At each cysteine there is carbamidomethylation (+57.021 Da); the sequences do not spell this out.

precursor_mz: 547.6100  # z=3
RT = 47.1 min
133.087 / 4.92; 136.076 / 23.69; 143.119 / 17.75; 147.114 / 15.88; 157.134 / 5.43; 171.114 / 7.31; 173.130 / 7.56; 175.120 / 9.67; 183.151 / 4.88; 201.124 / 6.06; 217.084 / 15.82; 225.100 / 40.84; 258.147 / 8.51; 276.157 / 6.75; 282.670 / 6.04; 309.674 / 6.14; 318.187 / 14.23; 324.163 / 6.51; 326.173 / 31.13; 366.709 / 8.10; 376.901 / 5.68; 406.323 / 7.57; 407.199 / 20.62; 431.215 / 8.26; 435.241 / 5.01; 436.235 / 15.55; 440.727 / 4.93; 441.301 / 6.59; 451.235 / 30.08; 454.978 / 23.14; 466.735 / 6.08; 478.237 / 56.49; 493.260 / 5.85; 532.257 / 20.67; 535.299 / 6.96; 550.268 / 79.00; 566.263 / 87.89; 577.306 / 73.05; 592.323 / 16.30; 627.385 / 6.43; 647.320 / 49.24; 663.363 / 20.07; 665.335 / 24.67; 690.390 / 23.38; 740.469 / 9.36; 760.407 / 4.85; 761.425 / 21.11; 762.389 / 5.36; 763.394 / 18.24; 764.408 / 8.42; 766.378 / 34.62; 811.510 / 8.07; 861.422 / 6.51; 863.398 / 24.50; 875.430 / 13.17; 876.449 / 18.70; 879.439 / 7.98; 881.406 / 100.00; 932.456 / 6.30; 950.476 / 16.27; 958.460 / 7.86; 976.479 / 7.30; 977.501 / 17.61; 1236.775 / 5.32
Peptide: GLGHQVATDALVAMEK as its M+1 isotope, probable, 90%
Monoisotopic mass: 1638.8399 Da
Backbone bonds with an ion: 12 of 15
From protein: RNA-splicing ligase RtcB homolog (RTCB, Q9Y3I0)
Residues: 264-279
Taxon: Homo sapiens
Observed mass: 1639.808 Da (M+1 peak)
Order taken from the database: G1-L2, G3-Q5
Fragment ions:
143.119 a2
147.114 y1
171.114 b2
258.147 y2-H2O
276.157 y2
407.199 y3
431.215 b9-H2O^2+
436.235 internal-LGHQ
466.735 b10-H2O^2+
478.237 y4
493.260 b5
577.306 y5
592.323 b6
663.363 b7
690.390 y6
761.425 y7
764.408 b8
861.422 b9-H2O
876.449 y8
879.439 b9
950.476 b10
977.501 y9

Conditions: Sample origin: Homo sapiens. The protease here was trypsin. Fragmentation was carried out by HCD.